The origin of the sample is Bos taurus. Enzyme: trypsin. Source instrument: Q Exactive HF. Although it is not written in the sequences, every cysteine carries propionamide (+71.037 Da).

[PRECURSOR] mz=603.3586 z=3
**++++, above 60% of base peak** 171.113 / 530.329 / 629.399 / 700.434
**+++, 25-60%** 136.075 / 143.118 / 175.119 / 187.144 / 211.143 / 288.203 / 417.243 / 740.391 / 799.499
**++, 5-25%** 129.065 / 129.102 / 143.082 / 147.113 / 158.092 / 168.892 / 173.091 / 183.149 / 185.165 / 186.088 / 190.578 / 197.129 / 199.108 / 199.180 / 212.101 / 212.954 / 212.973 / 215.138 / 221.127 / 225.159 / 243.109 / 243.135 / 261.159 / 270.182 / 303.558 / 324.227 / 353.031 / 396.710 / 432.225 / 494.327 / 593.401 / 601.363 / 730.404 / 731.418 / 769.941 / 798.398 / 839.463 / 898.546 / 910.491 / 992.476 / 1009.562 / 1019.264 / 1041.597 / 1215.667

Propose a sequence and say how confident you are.
VAVPLLSSGGQVAVLELR (confidence 0.99)

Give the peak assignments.
700.434: y6
171.113: b2
530.329: y4
629.399: y5
288.203: y2
211.143: internal-PL
175.119: y1
417.243: y3
143.118: a2
799.499: y7
183.149: internal-PL-28
270.182: b3
1009.562: b11
215.138: internal-LE-28
593.401: b6
197.129: internal-VP
1215.667: y12
769.941: y15^2+
324.227: internal-PLL
158.092: y1-17
243.109: internal-GGQ
243.135: internal-LE
1041.597: y10
186.088: internal-GQ

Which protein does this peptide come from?
Coronin-7 (CORO7, Q0V8F1), residues 502 to 519.